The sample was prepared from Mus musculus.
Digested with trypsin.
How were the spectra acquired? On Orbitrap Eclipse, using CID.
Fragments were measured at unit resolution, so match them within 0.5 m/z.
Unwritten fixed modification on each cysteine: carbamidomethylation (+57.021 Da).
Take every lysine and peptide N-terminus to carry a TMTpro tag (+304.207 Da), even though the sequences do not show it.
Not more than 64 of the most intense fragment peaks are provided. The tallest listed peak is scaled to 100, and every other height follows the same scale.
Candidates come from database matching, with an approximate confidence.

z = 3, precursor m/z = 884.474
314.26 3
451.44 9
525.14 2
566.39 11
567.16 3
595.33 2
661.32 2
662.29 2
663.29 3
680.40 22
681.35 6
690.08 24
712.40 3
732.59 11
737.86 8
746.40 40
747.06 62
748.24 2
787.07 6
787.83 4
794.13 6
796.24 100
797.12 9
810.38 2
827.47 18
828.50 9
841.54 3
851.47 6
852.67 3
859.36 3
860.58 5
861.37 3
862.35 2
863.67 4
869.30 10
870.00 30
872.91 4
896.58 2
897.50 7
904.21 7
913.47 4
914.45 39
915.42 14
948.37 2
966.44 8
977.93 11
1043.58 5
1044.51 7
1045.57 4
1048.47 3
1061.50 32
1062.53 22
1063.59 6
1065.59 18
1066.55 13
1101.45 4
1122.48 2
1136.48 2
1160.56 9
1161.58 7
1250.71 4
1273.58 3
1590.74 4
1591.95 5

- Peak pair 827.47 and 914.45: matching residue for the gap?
  The peaks are 86.98 apart, matching serine (S) with residue mass 87.03.

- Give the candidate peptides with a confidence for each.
  NNQAFSVGQQLVFSFNDK 0.99

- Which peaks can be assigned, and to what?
  y(1) = 451.44, y(2) = 566.39, b(3) = 661.32, y(3)-NH3 = 663.29, y(3) = 680.40, y(3) isotope = 681.35, b(10)^2 = 690.08, b(4) = 732.59, b(11)^2 = 746.40, b(12)-H2O^2 = 787.07, y(11)^2 = 794.13, b(12)^2 = 796.24, y(4)-NH3 = 810.38, y(4) = 827.47, y(4) isotope = 828.50, a(5) = 851.47, b(13)-H2O^2 = 860.58, b(13)^2 = 869.30, y(5)-H2O = 896.58, y(5)-NH3 = 897.50, y(5) = 914.45, y(5) isotope = 915.42, b(6) = 966.44, b(15)-H2O^2 or b(15)-NH3^2 = 977.93, y(6)-NH3 = 1044.51, y(6)-NH3 isotope = 1045.57, b(7)-NH3 = 1048.47, y(6) = 1061.50, y(6) isotope = 1062.53, b(7) = 1065.59, b(7) isotope = 1066.55, b(8) = 1122.48, y(7) = 1160.56, y(7) isotope = 1161.58, b(9) = 1250.71, y(8) = 1273.58, b(12) = 1590.74

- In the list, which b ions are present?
  b3, b4, b6, b7, b8, b9, b10, b11, b12 and b13.

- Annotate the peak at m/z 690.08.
  The annotation at m/z 690.08 is b(10)^2, which stands for the first 10 residues (NNQAFSVGQQ), charge 2+.

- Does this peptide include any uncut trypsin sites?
  No, none.

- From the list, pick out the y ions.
  y1, y2, y3, y4, y5, y6, y7, y8 and y11.